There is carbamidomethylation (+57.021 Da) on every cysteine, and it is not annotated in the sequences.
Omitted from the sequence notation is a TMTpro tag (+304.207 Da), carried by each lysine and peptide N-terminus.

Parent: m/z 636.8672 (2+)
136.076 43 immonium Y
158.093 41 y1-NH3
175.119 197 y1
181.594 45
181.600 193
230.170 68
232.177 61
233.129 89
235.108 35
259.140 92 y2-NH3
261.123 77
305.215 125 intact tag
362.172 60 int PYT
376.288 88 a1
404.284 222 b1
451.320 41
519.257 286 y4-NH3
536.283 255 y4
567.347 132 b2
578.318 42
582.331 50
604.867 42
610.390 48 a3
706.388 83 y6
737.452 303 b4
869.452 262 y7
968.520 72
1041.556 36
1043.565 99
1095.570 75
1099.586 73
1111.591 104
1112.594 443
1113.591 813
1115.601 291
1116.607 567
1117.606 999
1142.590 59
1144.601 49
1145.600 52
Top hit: VYAVPYTR, secure, 99%
Modifications: only the fixed ones; Elemental formula: C54[13C]7H94N12[15N]2O15; Theoretical neutral mass: 1271.7199 Da; Error: -0.0 ppm; Explained intensity: 33%; Bond coverage: 4 of 7; Measured neutral mass: 1271.720 Da; Order not fixed by the main ion series: A3-V4, P5-T7

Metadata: Sample organism: Mus musculus. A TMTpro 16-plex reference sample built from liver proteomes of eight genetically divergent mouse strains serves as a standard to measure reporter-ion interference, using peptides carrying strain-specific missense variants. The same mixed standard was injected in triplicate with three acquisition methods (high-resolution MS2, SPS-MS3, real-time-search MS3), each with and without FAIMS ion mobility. The sample: material: liver; mixed channels: liver from 8 mouse strains (129S1/SvImJ, A/J, C57BL/6J, CAST/EiJ, NOD/ShiLtJ, NZO/HlLtJ, PWK/PhJ, WSB/EiJ). Proteolysis was carried out with trypsin. Which instrument and fragmentation? Orbitrap Eclipse and HCD.